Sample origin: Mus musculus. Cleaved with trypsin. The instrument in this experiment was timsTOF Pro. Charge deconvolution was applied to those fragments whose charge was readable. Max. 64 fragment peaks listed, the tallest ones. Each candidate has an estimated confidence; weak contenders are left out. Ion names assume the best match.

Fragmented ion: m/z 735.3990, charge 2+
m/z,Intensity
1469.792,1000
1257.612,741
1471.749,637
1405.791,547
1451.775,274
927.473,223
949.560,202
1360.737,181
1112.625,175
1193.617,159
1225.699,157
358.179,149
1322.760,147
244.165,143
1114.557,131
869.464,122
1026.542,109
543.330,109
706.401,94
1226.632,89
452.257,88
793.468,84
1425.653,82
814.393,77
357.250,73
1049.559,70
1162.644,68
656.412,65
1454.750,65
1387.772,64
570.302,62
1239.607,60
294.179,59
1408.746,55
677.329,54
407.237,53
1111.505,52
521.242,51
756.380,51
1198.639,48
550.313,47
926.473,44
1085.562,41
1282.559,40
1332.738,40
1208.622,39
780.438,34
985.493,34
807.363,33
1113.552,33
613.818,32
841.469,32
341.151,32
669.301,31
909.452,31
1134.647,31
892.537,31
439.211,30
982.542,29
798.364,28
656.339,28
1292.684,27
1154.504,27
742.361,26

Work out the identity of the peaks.
244.17 is y2 +PK, 357.25 is y3 +L, 543.33 is y4 +W, 656.41 is y5 +L, 793.47 is y6 +H, 892.54 is y7 +V, 949.56 is y8 +G, 1112.63 is y9 +Y, 1225.70 is y10 +L, 1322.76 is y11 +P, 358.18 is b3 +M[+15.9949]PL, 521.24 is b4 +Y, 677.33 is b6 +GV, 814.39 is b7 +H, 927.47 is b8 +L, 1113.55 is b9 +W, 1226.63 is b10 +L, 613.82 is b10²⁺, 294.18 is b3-CH4SO, 909.45 is b8-H2O, 1049.56 is b9-CH4SO, 1162.64 is b10-CH4SO, 1208.62 is b10-H2O, 1085.56 is a9, 1198.64 is a10, 1469.79 is p, 407.24 is int(GVHL), 550.31 is int(HLWL)

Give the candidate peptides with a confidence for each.
M[+15.9949]PLYGVHLWLPK (99%)